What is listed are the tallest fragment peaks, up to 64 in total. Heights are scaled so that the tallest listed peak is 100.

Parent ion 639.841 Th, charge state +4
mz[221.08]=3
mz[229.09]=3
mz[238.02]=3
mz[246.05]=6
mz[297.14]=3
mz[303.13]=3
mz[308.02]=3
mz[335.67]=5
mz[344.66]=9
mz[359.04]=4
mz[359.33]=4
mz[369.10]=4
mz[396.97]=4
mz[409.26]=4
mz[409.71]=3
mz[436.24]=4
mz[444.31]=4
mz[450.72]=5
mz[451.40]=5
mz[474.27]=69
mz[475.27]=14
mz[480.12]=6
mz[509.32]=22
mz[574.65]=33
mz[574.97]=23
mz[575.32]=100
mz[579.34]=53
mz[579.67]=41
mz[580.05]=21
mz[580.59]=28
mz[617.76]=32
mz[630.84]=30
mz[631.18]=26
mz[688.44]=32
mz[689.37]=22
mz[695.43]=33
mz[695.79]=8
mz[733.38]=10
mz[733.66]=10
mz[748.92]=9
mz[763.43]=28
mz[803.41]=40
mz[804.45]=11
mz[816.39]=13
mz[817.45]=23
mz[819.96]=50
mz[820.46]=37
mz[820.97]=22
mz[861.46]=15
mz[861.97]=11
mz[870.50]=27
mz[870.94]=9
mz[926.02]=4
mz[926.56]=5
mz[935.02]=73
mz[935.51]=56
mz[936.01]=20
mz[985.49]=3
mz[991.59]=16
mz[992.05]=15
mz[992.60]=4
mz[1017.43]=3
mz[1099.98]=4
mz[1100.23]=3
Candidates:
1) YGVDRPDLRNPLELTELTDLAR (almost certain)
Elemental formula: C111H182N32O37 | Calculated mass: 2555.3344 Da | Stretches of unproven order: Y1-G2, V3-D7, L8-E13, A21-R22
Fragment assignments:
- 221.08: b(2)
- 246.05: y(2)
- 344.66: b(6) 2+ or y(6) 2+
- 359.33: y(3)
- 409.26: y(7) 2+
- 474.27: y(4)
- 475.27: y(4) isotope
- 509.32: b(13) 3+
- 575.32: y(5)
- 688.44: y(6)
- 695.43: b(18) 3+
- 763.43: b(13) 2+
- 803.41: b(7)
- 804.45: b(7) isotope
- 817.45: y(7)
- 819.96: b(14) 2+
- 861.46: b(15)-H2O 2+
- 870.50: b(15) 2+
- 935.02: y(16) 2+ or b(16) 2+
- 991.59: b(17) 2+

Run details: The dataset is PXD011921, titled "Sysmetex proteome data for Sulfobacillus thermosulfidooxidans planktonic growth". Recorded for this sample: organism: Sulfobacillus thermosulfidooxidans; strain: DSM 9293; genome: GCF_900176145.1; material: planktonic cells. The proteins were cleaved with trypsin. Data were collected on LTQ Orbitrap Elite. Fragment masses are of low resolution, good to about 0.5 m/z.